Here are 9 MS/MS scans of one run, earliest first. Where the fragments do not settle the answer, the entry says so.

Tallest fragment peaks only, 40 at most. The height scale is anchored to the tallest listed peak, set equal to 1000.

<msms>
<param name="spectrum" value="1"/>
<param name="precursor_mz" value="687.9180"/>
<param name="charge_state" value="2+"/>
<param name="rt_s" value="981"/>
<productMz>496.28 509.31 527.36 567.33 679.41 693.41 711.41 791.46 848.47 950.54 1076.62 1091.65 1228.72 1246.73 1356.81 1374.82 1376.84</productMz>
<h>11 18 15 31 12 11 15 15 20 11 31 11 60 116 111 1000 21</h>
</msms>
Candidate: unknown

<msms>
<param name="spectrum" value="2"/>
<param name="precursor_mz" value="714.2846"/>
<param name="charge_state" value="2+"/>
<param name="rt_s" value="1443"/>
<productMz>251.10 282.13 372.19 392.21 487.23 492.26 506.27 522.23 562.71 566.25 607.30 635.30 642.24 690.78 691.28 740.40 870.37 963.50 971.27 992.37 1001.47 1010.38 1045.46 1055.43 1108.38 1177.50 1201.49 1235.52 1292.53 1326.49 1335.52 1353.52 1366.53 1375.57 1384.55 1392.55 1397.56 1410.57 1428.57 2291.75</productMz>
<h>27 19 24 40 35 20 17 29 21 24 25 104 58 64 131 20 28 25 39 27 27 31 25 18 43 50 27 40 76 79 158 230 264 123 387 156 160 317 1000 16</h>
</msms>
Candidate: DYDKISFNSTGK plus an iron(III) ion in place of three protons (+52.911 Da), site not determined
Reliability: 0.40
Peak annotations: y(4) 392.21, y(5) 506.27, y(10)-H2O²⁺ 566.25, a(2) 251.10

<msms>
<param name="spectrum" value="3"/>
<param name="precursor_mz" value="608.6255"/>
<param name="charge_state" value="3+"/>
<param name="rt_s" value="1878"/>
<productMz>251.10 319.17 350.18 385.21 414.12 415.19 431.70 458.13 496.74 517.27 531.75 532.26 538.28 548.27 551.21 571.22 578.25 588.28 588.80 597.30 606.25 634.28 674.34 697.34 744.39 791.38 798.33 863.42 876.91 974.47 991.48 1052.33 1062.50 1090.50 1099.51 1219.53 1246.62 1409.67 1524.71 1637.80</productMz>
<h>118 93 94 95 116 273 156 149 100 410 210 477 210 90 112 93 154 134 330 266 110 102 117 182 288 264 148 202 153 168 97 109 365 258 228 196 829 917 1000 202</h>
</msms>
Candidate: ADIDYALAEAH[Carbamidomethyl]TTYGR
Reliability: 0.75
Peak annotations: y(5) 597.30, y(6) 791.38, y(7)²⁺ 431.70, y(9) 1062.50, y(9)²⁺ 531.75, y(10)²⁺ 588.28, y(11) 1246.62, y(12) 1409.67, y(13) 1524.71, y(14) 1637.80, y(15)²⁺ 876.91, b(5) 578.25, int ALAE 385.21

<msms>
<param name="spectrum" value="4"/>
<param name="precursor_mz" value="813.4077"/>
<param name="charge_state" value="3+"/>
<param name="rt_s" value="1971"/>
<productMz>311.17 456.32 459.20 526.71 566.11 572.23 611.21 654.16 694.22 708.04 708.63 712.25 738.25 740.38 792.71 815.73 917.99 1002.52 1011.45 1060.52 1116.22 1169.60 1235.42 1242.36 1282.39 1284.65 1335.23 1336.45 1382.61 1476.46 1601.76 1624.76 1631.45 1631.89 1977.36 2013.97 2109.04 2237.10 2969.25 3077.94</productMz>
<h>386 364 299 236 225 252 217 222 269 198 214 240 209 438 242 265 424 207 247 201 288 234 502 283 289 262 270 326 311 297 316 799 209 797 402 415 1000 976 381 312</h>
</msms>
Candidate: VTQGGC[Carbamidomethyl]PIINTATEADDTHPVLK as its M+1 isotope
Reliability: 0.60
Peak annotations: y(4) 456.32, y(17)²⁺ 917.99, y(20) 2109.04, y(21) 2237.10, b(3)-H2O 311.17

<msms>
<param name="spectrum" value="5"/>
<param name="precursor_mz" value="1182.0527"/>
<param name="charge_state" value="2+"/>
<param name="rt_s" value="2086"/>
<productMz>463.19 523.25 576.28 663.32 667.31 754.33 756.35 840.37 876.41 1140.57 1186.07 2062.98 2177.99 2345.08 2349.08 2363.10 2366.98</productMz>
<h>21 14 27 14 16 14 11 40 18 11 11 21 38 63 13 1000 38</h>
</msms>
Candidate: NANYISGGVQYGANLSSGSN[Deamidated]NFK
Reliability: 0.45
Alternative assignments: NANYISGGVQYGANLSSGSNN[Deamidated]FK 0.40
The fragments leave the site open.
Peak annotations, assuming the first: y(4) 523.25, y(6) 667.31, y(7) 754.33, y(21) 2177.99, b(4) 463.19, b(5) 576.28, b(6) 663.32, b(9) 876.41

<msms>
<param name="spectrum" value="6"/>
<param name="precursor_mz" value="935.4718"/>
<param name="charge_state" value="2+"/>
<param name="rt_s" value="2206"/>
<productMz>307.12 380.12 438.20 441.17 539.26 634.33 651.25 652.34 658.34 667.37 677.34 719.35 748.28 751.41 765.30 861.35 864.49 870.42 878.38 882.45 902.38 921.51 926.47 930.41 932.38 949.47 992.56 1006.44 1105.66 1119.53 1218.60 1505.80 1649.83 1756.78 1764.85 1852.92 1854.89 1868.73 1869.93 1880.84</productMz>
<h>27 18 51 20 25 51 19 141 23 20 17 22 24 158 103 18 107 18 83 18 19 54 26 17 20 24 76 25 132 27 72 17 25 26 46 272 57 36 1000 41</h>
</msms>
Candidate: SNHVTIVLGAINNTQ[Deamidated]SNS
Reliability: 0.45
Alternative assignments: SNHVTIVLGAINNTQSN[Deamidated]S 0.25; SNHVTIVLGAINN[Deamidated]TQSNS 0.20
The fragments leave the site open.
Peak annotations, assuming the first: y(3) 307.12, y(6) 651.25, y(7) 765.30, y(8) 878.38, y(10) 1006.44, y(11) 1119.53, y(12) 1218.60, b(4) 438.20, b(5) 539.26, b(6) 652.34, b(7) 751.41, b(8) 864.49, b(9) 921.51, b(10) 992.56, b(11) 1105.66, b(13)²⁺ 667.37, b(17) 1764.85, y(7)-NH3 748.28, y(8)-NH3 861.35, y(9)-NH3 932.38, b(6)-H2O 634.33, prec-H2O²⁺ 926.47, prec 1869.93

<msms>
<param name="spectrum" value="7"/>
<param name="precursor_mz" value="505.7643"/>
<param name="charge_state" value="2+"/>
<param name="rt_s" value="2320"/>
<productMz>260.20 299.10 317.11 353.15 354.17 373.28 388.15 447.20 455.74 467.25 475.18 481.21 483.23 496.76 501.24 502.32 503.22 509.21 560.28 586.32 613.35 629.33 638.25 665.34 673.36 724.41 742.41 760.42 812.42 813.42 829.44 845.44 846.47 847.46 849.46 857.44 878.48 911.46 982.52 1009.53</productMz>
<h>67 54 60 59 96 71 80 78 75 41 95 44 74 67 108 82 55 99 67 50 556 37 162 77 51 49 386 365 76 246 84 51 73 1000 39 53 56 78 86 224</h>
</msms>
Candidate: YSFQ[Ammonia-loss]ELIK
Reliability: 0.75
Peak annotations: y(2) 260.20, y(3) 373.28, y(4) 502.32, y(5) 613.35, y(6) 760.42, y(7) 847.46, b(4) 509.21, b(5) 638.25, y(6)-H2O 742.41, y(7)-H2O 829.44, a(4) 481.21, prec-H2O²⁺ 496.76, int Q[Ammonia-loss]EL 354.17, int Q[Ammonia-loss]ELI 467.25, int SFQ[Ammonia-loss]E 475.18

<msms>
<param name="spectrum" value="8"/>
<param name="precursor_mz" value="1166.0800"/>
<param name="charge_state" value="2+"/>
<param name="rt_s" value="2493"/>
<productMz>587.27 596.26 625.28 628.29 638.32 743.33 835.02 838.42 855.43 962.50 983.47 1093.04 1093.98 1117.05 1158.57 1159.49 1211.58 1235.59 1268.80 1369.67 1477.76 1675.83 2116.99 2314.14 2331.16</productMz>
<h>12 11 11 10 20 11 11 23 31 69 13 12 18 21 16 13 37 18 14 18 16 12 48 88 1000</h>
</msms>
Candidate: VNNN[Deamidated]GIEIQLDGTPVQTENFK
Reliability: 0.65
Alternative assignments: VN[Deamidated]NNGIEIQLDGTPVQTENFK 0.10; VNN[Deamidated]NGIEIQLDGTPVQTENFK 0.10
The fragments leave the site open.
Peak annotations, assuming the first: y(5) 638.32, y(8) 962.50, y(11) 1235.59, b(8) 855.43, b(9) 983.47, b(11) 1211.58, b(13) 1369.67, b(6)-NH3 596.26, b(16)-H2O 1675.83, prec 2331.16

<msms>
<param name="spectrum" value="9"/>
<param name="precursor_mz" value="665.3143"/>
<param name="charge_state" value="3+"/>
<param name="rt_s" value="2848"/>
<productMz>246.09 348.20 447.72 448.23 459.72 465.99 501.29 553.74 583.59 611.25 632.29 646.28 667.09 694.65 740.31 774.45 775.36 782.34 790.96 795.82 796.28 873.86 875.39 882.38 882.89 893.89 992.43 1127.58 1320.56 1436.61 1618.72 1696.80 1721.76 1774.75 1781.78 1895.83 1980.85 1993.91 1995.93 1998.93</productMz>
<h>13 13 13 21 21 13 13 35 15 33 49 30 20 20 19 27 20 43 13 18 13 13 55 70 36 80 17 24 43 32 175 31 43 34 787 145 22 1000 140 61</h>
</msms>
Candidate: not identified

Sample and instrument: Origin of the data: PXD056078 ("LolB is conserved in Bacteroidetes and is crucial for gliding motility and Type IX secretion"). Sampled organism(s): Flavobacterium johnsoniae. The protease used was trypsin. The instrument used was timsTOF Pro.